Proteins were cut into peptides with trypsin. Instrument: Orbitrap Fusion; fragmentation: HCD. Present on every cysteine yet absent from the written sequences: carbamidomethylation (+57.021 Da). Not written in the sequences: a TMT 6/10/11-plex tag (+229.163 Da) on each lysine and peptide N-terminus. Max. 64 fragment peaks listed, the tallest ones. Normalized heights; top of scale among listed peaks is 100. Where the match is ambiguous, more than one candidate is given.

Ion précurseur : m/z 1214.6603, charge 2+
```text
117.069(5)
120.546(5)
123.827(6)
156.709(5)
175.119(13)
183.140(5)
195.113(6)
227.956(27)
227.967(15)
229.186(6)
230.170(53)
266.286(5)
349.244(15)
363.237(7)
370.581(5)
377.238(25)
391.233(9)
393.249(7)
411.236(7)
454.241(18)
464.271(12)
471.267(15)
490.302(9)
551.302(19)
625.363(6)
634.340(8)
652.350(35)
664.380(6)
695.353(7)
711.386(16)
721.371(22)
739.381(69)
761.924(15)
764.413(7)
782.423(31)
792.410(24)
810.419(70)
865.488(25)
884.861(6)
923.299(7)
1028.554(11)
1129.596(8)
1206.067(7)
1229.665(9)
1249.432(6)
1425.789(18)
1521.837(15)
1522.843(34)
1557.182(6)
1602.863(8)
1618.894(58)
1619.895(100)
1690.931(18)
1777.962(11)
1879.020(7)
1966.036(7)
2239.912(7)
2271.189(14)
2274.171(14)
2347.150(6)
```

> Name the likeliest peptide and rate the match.
1. FSSTSAPPPVVTYPSPIPAQR (confidence 0.99)

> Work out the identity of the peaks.
175.119  y1
195.113  internal PP
230.170  intact tag
349.244  a1
377.238  b1
391.233  internal PPPV
393.249  internal PPVV
454.241  y4-NH3
464.271  b2
471.267  y4
490.302  internal PPPVV
551.302  b3
634.340  b4-H2O
652.350  b4
711.386  a5
721.371  b5-H2O
739.381  b5
782.423  a6
792.410  b6-H2O
810.419  b6
865.488  y8
1028.554  y9
1129.596  y10
1521.837  y14
1618.894  y15
1619.895  y15 M+1

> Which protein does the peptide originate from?
Zormin, isoform J (zormin, M9PBJ1), residues 2951 to 2971; number of other genes with the same peptide: 1.